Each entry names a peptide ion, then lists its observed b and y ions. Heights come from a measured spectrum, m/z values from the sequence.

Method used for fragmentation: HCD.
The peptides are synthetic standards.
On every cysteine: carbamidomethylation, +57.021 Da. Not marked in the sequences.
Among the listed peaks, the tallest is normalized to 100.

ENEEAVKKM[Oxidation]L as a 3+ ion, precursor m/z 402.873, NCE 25
[
• 132.10 — 9 (y1)
• 244.09 — 8 (b2)
• 268.17 — 17 (y4(2+))
• 279.14 — 8 (y2)
• 317.70 — 30 (y5(2+))
• 353.22 — 98 (y6(2+))
• 407.23 — 12 (y3)
• 417.74 — 56 (y7(2+))
• 482.26 — 100 (y8(2+))
• 535.33 — 19 (y4)
• 538.26 — 8 (b9(2+))
• 539.28 — 44 (y9(2+))
• 634.40 — 9 (y5)
• 705.43 — 7 (y6)
• 834.48 — 3 (y7)
]

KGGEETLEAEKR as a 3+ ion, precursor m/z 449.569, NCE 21
[
• 152.11 — 10 (y2(2+))
• 175.12 — 2 (y1)
• 252.15 — 14 (y4(2+))
• 301.64 — 2 (b6(2+))
• 303.21 — 8 (y2)
• 316.67 — 12 (y5(2+))
• 373.21 — 8 (y6(2+))
• 422.71 — 4 (b8(2+))
• 423.74 — 6 (y7(2+))
• 432.26 — 10 (y3)
• 488.26 — 2 (y8(2+))
• 501.23 — 6 (b5)
• 503.29 — 33 (y4)
• 581.29 — 8 (y10(2+))
• 602.28 — 31 (b6)
• 609.80 — 100 (y11(2+))
• 632.34 — 35 (y5)
• 715.36 — 16 (b7)
• 745.42 — 4 (y6)
• 844.40 — 8 (b8)
• 1044.48 — 6 (b10)
]

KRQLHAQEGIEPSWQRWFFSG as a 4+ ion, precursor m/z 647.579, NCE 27
[
• 163.07 — 57 (y2)
• 310.14 — 10 (y3)
• 332.21 — 3 (b5(2+))
• 367.72 — 3 (b6(2+))
• 431.75 — 8 (b7(2+))
• 496.28 — 13 (b8(2+))
• 524.79 — 14 (b9(2+))
• 581.33 — 41 (b10(2+))
• 645.85 — 100 (b11(2+))
• 649.01 — 30 (b16(3+))
• 663.40 — 3 (b5)
• 694.38 — 5 (b12(2+))
• 711.04 — 52 (b17(3+))
• 734.44 — 3 (b6)
• 737.89 — 27 (b13(2+))
• 760.06 — 71 (b18(3+))
• 799.39 — 10 (y6)
• 809.08 — 36 (b19(3+))
• 830.93 — 5 (b14(2+))
• 927.45 — 11 (y7)
• 973.01 — 3 (b16(2+))
• 1139.59 — 8 (b18(2+))
]

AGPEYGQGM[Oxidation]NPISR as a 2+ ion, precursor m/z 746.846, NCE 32
[
• 175.12 — 17 (y1)
• 226.12 — 17 (b3)
• 262.15 — 26 (y2)
• 355.16 — 27 (b4)
• 375.24 — 6 (y3)
• 472.29 — 37 (y4)
• 518.22 — 9 (b5)
• 569.77 — 6 (y10(2+))
• 575.25 — 7 (b6)
• 586.33 — 14 (y5)
• 682.82 — 59 (y12(2+))
• 711.33 — 9 (y13(2+))
• 733.37 — 9 (y6)
• 790.39 — 48 (y7)
• 918.45 — 20 (y8)
• 975.47 — 100 (y9)
• 1138.53 — 63 (y10)
• 1267.57 — 17 (y11)
]

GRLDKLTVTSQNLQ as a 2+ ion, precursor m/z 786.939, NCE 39
[
• 147.08 — 42 (y1)
• 214.13 — 13 (b2)
• 260.16 — 13 (y2)
• 327.21 — 7 (b3)
• 392.74 — 6 (b7(2+))
• 442.24 — 100 (b4)
• 492.80 — 7 (b9(2+))
• 536.31 — 5 (b10(2+))
• 570.34 — 40 (b5)
• 600.34 — 9 (b11(2+))
• 657.36 — 17 (b12(2+))
• 683.42 — 24 (b6)
• 784.47 — 32 (b7)
• 883.54 — 27 (b8)
• 984.58 — 12 (b9)
• 1071.62 — 9 (b10)
• 1199.67 — 12 (b11)
• 1313.72 — 15 (b12)
]

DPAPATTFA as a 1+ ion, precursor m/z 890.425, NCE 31
[
• 213.09 — 36 (b2)
• 237.12 — 29 (y2)
• 284.12 — 73 (b3)
• 381.18 — 26 (b4)
• 439.22 — 10 (y4)
• 452.21 — 34 (b5)
• 553.26 — 21 (b6)
• 607.31 — 100 (y6)
• 654.31 — 9 (b7)
• 801.38 — 7 (b8)
]

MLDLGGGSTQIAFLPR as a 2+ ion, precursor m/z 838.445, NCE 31
[
• 175.12 — 7 (y1)
• 245.13 — 21 (b2)
• 272.17 — 43 (y2)
• 360.16 — 95 (b3)
• 385.26 — 28 (y3)
• 473.24 — 4 (b4)
• 530.26 — 4 (b5)
• 532.32 — 16 (y4)
• 587.29 — 1 (b6)
• 603.36 — 34 (y5)
• 644.31 — 2 (b7)
• 658.87 — 3 (y13(2+))
• 716.45 — 16 (y6)
• 731.34 — 1 (b8)
• 844.50 — 13 (y7)
• 945.55 — 17 (y8)
• 960.45 — 3 (b10)
• 1032.58 — 14 (y9)
• 1073.53 — 2 (b11)
• 1089.61 — 20 (y10)
• 1146.63 — 42 (y11)
• 1203.65 — 100 (y12)
• 1316.73 — 18 (y13)
• 1431.76 — 22 (y14)
]

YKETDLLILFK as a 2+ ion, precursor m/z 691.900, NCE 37
[
• 147.11 — 65 (y1)
• 292.17 — 49 (b2)
• 294.18 — 100 (y2)
• 407.27 — 74 (y3)
• 421.21 — 39 (b3)
• 520.35 — 40 (y4)
• 522.26 — 3 (b4)
• 610.37 — 11 (y10(2+))
• 633.43 — 13 (y5)
• 637.28 — 6 (b5)
• 746.52 — 14 (y6)
• 750.37 — 11 (b6)
• 861.54 — 8 (y7)
• 863.45 — 21 (b7)
• 962.59 — 19 (y8)
• 976.53 — 10 (b8)
• 1089.62 — 1 (b9)
• 1091.63 — 28 (y9)
• 1219.73 — 2 (y10)
]

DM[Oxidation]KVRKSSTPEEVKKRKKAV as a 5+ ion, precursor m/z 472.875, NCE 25
[
• 118.09 — 2 (y1)
• 189.12 — 2 (y2)
• 263.07 — 7 (b2)
• 319.56 — 26 (y8(3+))
• 350.52 — 16 (b9(3+))
• 362.58 — 20 (y9(3+))
• 365.26 — 5 (y6(2+))
• 382.87 — 29 (b10(3+))
• 387.72 — 3 (b6(2+))
• 425.88 — 23 (b11(3+))
• 429.31 — 18 (y7(2+))
• 437.94 — 100 (y11(3+))
• 468.90 — 9 (b12(3+))
• 474.75 — 3 (b8(2+))
• 478.84 — 32 (y8(2+))
• 525.27 — 29 (b9(2+))
• 543.36 — 76 (y9(2+))
• 607.88 — 38 (y10(2+))
• 638.32 — 16 (b11(2+))
• 656.41 — 52 (y11(2+))
• 657.40 — 14 (y17(3+))
• 702.84 — 18 (b12(2+))
]

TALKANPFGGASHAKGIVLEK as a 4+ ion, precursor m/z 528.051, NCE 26
[
• 147.11 — 5 (y1)
• 173.09 — 11 (b2)
• 276.16 — 1 (y2)
• 286.18 — 1 (b3)
• 300.18 — 1 (b6(2+))
• 348.71 — 16 (b7(2+))
• 389.24 — 1 (y3)
• 422.24 — 2 (b8(2+))
• 422.91 — 2 (y13(3+))
• 497.81 — 1 (y9(2+))
• 504.28 — 18 (y15(3+))
• 541.32 — 2 (y10(2+))
• 599.35 — 27 (b6)
• 605.35 — 11 (y12(2+))
• 608.68 — 5 (y18(3+))
• 633.86 — 100 (y13(2+))
• 646.37 — 29 (y19(3+))
• 658.41 — 2 (y6)
• 670.05 — 7 (y20(3+))
• 696.40 — 2 (b7)
• 707.40 — 9 (y14(2+))
• 755.92 — 4 (y15(2+))
• 848.46 — 2 (y17(2+))
]

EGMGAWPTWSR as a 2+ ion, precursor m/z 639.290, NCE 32
[
• 175.12 — 5 (y1)
• 187.07 — 9 (b2)
• 262.15 — 5 (y2)
• 318.11 — 1 (b3)
• 323.67 — 4 (y5(2+))
• 375.13 — 1 (b4)
• 416.71 — 2 (y6(2+))
• 446.17 — 3 (b5)
• 448.23 — 3 (y3)
• 549.28 — 5 (y4)
• 632.25 — 3 (b6)
• 646.33 — 100 (y5)
• 832.41 — 42 (y6)
• 903.45 — 10 (y7)
• 960.47 — 24 (y8)
• 1091.51 — 2 (y9)
]

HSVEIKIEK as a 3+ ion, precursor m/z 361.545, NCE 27
[
• 147.11 — 35 (y1)
• 225.10 — 35 (b2)
• 259.17 — 10 (y4(2+))
• 276.16 — 28 (y2)
• 315.71 — 56 (y5(2+))
• 324.17 — 32 (b3)
• 347.70 — 4 (b6(2+))
• 380.23 — 2 (y6(2+))
• 389.24 — 60 (y3)
• 404.24 — 13 (b7(2+))
• 429.77 — 6 (y7(2+))
• 453.21 — 100 (b4)
• 468.76 — 14 (b8(2+))
• 473.28 — 15 (y8(2+))
• 517.33 — 56 (y4)
• 566.29 — 33 (b5)
• 630.42 — 12 (y5)
• 694.39 — 9 (b6)
• 759.46 — 16 (y6)
]

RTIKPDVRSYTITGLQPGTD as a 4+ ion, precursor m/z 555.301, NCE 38
[
• 134.04 — 18 (y1)
• 186.12 — 2 (b3(2+))
• 235.09 — 27 (y2)
• 258.16 — 2 (b2)
• 292.11 — 6 (y3)
• 356.21 — 1 (b6(2+))
• 371.24 — 5 (b3)
• 389.17 — 63 (y4)
• 406.23 — 3 (b10(3+))
• 439.91 — 11 (b11(3+))
• 477.61 — 3 (b12(3+))
• 483.80 — 3 (b8(2+))
• 499.34 — 8 (b4)
• 511.29 — 3 (b13(3+))
• 530.30 — 7 (b14(3+))
• 608.84 — 7 (b10(2+))
• 659.37 — 36 (b11(2+))
• 711.41 — 41 (b6)
• 715.91 — 18 (b12(2+))
• 766.43 — 6 (b13(2+))
• 794.94 — 100 (b14(2+))
• 851.49 — 19 (b15(2+))
• 915.52 — 3 (b16(2+))
]